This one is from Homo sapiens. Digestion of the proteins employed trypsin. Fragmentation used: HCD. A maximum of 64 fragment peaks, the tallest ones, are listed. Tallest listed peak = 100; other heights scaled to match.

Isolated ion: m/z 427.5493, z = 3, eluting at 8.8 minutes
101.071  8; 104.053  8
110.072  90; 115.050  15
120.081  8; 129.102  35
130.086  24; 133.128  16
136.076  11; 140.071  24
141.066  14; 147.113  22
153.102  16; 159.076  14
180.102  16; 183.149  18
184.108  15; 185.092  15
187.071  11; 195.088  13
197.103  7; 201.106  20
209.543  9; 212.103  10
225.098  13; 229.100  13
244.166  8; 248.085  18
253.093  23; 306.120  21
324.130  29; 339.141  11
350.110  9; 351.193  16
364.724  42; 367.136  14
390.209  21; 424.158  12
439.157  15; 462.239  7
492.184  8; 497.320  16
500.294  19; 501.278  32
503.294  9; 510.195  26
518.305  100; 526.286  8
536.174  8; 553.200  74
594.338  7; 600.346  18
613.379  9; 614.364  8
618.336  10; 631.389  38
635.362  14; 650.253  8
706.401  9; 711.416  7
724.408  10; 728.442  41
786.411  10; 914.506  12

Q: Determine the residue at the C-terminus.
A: Lysine [K].

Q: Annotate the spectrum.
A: 147.11 is y1 | 518.31 is y5 | 631.39 is y6 | 728.44 is y7 | 364.72 is y7++ | 914.51 is y9 | 526.29 is y10++ | 351.19 is y10+++ | 115.05 is b1 | 367.14 is b3 | 424.16 is b4 | 553.20 is b5 | 650.25 is b6 | 129.10 is y1-H2O | 130.09 is y1-NH3 | 500.29 is y5-H2O | 501.28 is y5-NH3 | 613.38 is y6-H2O | 614.36 is y6-NH3 | 711.42 is y7-NH3 | 339.14 is a3 | 141.07 is internal GT-H2O | 159.08 is internal GT | 187.07 is internal GE | 195.09 is internal HG | 225.10 is internal DH-CO | 253.09 is internal DH | 306.12 is internal HGE-H2O | 324.13 is internal HGE | 439.16 is internal DHGE | 110.07 is imm H

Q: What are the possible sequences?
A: (+43.01)-ADHGEPIGRGTK
How sure: 0.99
Not ruled out: none in contention